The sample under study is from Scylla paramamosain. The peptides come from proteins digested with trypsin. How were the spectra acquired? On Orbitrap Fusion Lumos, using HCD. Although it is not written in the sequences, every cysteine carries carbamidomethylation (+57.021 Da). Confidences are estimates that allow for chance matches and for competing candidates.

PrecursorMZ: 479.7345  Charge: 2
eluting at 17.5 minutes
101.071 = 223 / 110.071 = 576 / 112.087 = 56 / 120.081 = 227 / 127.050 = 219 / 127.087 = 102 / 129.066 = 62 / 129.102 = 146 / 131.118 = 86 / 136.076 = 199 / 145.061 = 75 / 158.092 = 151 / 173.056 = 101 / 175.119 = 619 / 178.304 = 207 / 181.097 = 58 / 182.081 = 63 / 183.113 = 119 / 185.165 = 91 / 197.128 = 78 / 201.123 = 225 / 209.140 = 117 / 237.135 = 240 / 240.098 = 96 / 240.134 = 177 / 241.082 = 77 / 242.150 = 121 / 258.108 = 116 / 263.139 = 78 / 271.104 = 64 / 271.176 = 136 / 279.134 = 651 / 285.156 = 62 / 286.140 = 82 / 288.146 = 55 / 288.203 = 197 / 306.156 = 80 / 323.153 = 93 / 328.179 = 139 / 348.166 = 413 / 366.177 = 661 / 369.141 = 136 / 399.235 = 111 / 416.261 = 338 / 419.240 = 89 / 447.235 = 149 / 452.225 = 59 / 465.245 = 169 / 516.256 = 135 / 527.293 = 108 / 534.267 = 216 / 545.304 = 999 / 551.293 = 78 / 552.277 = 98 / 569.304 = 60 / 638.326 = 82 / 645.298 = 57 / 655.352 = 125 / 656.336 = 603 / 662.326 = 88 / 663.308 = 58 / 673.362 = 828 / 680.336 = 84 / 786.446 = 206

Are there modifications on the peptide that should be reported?
Modifications to report: none.

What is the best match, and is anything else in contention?
EVHVSQPY [99%]

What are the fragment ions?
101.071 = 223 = immonium Q / 110.071 = 576 = immonium H / 112.087 = 56 = none / 120.081 = 227 = none / 127.050 = 219 = none / 127.087 = 102 = none / 129.066 = 62 = none / 129.102 = 146 = none / 131.118 = 86 = none / 136.076 = 199 = immonium Y / 145.061 = 75 = none / 158.092 = 151 = none / 173.056 = 101 = none / 175.119 = 619 = none / 178.304 = 207 = none / 181.097 = 58 = none / 182.081 = 63 = y1 / 183.113 = 119 = none / 185.165 = 91 = none / 197.128 = 78 = none / 201.123 = 225 = a2 / 209.140 = 117 = none / 237.135 = 240 = none / 240.098 = 96 = none / 240.134 = 177 = none / 241.082 = 77 = none / 242.150 = 121 = none / 258.108 = 116 = none / 263.139 = 78 = none / 271.104 = 64 = none / 271.176 = 136 = none / 279.134 = 651 = y2 / 285.156 = 62 = none / 286.140 = 82 = none / 288.146 = 55 = none / 288.203 = 197 = none / 306.156 = 80 = none / 323.153 = 93 = none / 328.179 = 139 = none / 348.166 = 413 = b3-H2O / 366.177 = 661 = b3 / 369.141 = 136 = none / 399.235 = 111 = none / 416.261 = 338 = none / 419.240 = 89 = none / 447.235 = 149 = b4-H2O / 452.225 = 59 = internal HVSQ / 465.245 = 169 = b4 / 516.256 = 135 = none / 527.293 = 108 = none / 534.267 = 216 = b5-H2O / 545.304 = 999 = none / 551.293 = 78 = none / 552.277 = 98 = b5 / 569.304 = 60 = none / 638.326 = 82 = none / 645.298 = 57 = none / 655.352 = 125 = none / 656.336 = 603 = none / 662.326 = 88 = b6-H2O / 663.308 = 58 = b6-NH3 / 673.362 = 828 = none / 680.336 = 84 = b6 / 786.446 = 206 = none

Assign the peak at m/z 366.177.
m/z 366.177 is b3: the first 3 residues (EVH), charge 1+.

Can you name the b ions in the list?
b3, b4, b5 and b6.

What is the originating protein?
Uncharacterized protein (O3P69_018790, A0AAW0SRS4), residues 195 to 202.

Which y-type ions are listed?
y1 and y2.